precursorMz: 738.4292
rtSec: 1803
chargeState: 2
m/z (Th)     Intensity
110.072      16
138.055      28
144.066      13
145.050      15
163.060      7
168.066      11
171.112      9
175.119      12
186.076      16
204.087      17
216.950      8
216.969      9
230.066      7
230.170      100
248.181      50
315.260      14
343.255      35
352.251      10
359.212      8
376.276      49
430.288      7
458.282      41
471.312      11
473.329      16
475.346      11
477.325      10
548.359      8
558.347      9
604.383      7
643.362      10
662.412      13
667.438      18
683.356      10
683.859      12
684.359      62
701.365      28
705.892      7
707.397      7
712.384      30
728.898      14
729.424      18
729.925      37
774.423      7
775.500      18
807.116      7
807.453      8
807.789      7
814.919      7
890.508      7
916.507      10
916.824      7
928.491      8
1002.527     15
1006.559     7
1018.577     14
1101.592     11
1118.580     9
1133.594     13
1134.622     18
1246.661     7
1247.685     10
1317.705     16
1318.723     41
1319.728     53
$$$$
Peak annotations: 230.170 is tag ion; 315.260 is a1; 343.255 is b1; 376.276 is y1; 430.288 is a2; 458.282 is b2; 477.325 is y2; 548.359 is y3; 558.347 is a3; 662.412 is y4; 683.356 is b4-H2O; 701.365 is b4; 729.424 is prec-H2O²⁺; 729.925 is prec-NH3²⁺; 775.500 is y5; 890.508 is y6; 928.491 is b6; 1018.577 is y7; 1133.594 is y8
Peptide call: [+229.1629]-LDQDINATK[+229.1629]
Match probability: 0.99
Modified residues: a TMT 6/10/11-plex tag on the N-terminus and a TMT 6/10/11-plex tag on K9
Molecular formula: C58[13C]8H112N14[15N]2O21
Precursor mass error: +2.8 ppm
Bonds covered: 8 of 8
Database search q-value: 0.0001
Observed mass: 1474.844 Da
Order taken from the database: none
Apparently also in the isolation window: [+229.1629]-LQSSEVEVK[+229.1629]/2 at m/z 738.94, with 471.312 is b2; 475.346 is y2; 604.383 is y3; 774.423 is b5; 1002.527 is b7; 1006.559 is y7; 1134.622 is y8

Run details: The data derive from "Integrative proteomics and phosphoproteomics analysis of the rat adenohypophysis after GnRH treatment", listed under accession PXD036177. Sampled organism(s): Rattus norvegicus. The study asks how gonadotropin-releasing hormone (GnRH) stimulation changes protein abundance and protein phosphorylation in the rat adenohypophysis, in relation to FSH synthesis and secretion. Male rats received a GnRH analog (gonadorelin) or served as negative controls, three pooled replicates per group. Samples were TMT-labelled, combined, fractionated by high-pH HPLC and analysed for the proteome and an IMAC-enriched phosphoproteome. Recorded for this sample: material: adenohypophysis; multiplexed conditions: negative control and GnRH (gonadorelin) treated. The proteins underwent trypsin digestion. How were the spectra acquired? On Q Exactive HF, using HCD.